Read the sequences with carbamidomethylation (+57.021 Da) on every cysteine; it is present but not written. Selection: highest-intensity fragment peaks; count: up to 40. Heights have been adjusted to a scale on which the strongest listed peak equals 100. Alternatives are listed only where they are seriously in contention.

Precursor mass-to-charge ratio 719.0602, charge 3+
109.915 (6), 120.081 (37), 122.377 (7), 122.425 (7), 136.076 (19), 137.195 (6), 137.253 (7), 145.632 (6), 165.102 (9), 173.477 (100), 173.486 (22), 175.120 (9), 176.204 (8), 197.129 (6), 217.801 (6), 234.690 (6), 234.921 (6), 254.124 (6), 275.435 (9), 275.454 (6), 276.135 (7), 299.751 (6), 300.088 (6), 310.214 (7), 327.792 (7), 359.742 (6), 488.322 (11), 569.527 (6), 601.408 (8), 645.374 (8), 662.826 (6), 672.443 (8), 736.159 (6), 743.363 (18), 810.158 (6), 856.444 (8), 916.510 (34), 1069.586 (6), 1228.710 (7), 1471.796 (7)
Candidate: FQPVLVDEPTIEDAISILR (confidence 0.90)
Modified residues: none; Calculated monoisotopic mass: 2154.1572 Da; Error: +0.7 ppm; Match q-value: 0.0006; Protein match: Chaperone protein ClpB (clpB, Q72AW6); Species: Nitratidesulfovibrio vulgaris
Peak identities:
y1: 175.120
y4: 488.322
y5: 601.408
y6: 672.443
y8: 916.510
b2: 276.135
int. PVL: 310.214
F immonium: 120.081

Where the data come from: Species of origin: Nitratidesulfovibrio vulgaris str. Hildenborough. Sample details: strain: Hildenborough DSM 644; material: whole cell pellet; treatment: no sulfamethoxazole; dose: 0 µM; medium: hydrogen, acetate, sulfate; time: day 31, late stationary phase; extract: tryptic digest of crude extract. The peptides come from proteins digested with trypsin. These are HCD spectra acquired on Orbitrap Fusion.